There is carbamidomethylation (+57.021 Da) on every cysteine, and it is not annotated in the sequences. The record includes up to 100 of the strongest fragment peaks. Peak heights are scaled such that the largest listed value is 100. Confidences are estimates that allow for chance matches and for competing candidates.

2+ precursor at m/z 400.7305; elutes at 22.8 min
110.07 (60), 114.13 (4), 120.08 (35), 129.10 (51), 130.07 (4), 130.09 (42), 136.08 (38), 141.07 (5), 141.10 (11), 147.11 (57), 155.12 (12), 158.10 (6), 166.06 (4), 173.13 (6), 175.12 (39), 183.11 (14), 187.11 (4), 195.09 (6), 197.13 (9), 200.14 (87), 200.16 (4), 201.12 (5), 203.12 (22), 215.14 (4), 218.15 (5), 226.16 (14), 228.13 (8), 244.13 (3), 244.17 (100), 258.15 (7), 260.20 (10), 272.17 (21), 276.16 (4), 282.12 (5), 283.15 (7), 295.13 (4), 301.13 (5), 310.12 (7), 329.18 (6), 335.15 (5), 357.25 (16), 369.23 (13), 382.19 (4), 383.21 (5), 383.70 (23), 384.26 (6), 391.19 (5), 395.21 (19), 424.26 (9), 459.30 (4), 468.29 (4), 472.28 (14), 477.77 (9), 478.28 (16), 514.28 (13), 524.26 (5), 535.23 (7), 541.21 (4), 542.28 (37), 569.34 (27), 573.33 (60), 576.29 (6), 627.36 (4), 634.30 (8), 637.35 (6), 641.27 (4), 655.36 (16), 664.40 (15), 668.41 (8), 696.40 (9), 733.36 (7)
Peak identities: 244.17 [y_2]; 200.14 [a_2]; 573.33 [y_5]; 147.11 [y_1]; 129.10 [y_1-H2O]; 130.09 [y_1-NH3]; 357.25 [y_3]; 226.16 [y_2-H2O]; 472.28 [y_4]; 228.13 [b_2]; 329.18 [b_3]
Ranked matches:
#1 NITDIPK (strong)
Formula: C35H61N9O12 | Calculated monoisotopic mass: 799.4440 Da | Mass error: +3.1 ppm | Explained intensity: 40% | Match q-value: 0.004 | Protein's organism: Mus musculus | Order not shown by the fragments: N1-I2

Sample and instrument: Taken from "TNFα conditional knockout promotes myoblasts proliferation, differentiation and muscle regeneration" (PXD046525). Source organism: Mus musculus. Conditions of this sample: material: primary myoblasts; genotype: floxed control (Tnf flox); time: 2 days differentiation; extract: cytoplasmic protein fraction. Proteins were proteolysed with trypsin. Mass spectrometer Orbitrap Exploris 480, fragmentation HCD.